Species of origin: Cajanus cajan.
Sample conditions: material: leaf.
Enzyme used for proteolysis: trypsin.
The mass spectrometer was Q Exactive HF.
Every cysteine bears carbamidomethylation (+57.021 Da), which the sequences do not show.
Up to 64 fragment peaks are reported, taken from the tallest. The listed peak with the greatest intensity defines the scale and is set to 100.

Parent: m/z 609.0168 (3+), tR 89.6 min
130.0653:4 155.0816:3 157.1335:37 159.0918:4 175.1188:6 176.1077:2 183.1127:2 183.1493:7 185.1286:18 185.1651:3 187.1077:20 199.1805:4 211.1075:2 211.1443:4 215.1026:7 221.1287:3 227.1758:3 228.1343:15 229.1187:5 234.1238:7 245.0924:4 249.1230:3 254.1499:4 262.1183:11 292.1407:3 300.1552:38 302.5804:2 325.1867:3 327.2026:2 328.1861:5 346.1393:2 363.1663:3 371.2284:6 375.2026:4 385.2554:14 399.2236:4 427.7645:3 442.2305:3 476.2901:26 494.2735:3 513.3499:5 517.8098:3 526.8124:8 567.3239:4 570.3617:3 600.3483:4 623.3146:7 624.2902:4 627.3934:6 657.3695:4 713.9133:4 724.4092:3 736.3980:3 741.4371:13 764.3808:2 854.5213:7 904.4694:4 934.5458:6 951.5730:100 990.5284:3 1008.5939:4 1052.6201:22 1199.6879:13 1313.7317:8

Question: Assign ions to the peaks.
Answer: 175.12 (y1 +R), 385.26 (y3 +PI), 513.35 (y4 +K), 627.39 (y5 +N), 741.44 (y6 +N), 854.52 (y7 +L), 427.76 (y7(2+)), 951.57 (y8 +P), 476.29 (y8(2+)), 1052.62 (y9 +T), 526.81 (y9(2+)), 1199.69 (y10 +F), 600.35 (y10(2+)), 1313.73 (y11 +N), 657.37 (y11(2+)), 713.91 (y12(2+) +L), 185.13 (b2 +AL), 300.16 (b3 +D), 399.22 (b4 +V), 724.41 (y6-NH3), 934.55 (y8-NH3), 517.81 (y9-H2O(2+)), 157.13 (a2), 371.23 (a4), 183.15 (int. PL-CO), 187.11 (int. DV-CO), 211.14 (int. PL), 215.10 (int. DV), 221.13 (int. FT-CO), 228.13 (int. LN), 229.12 (int. LD), 234.12 (int. NF-CO), 249.12 (int. FT), 262.12 (int. NF), 325.19 (int. PLN), 327.20 (int. VLN), 328.19 (int. LDV), 363.17 (int. NFT), 375.20 (int. LNF), 442.23 (int. DVLN), 567.32 (int. PLNNK)

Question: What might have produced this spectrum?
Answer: ALDVLNFTPLNNKPIR - 0.99

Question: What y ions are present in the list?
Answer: y1, y3, y4, y5, y6, y7, y8, y9, y10, y11 and y12.

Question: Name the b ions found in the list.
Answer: b2, b3 and b4.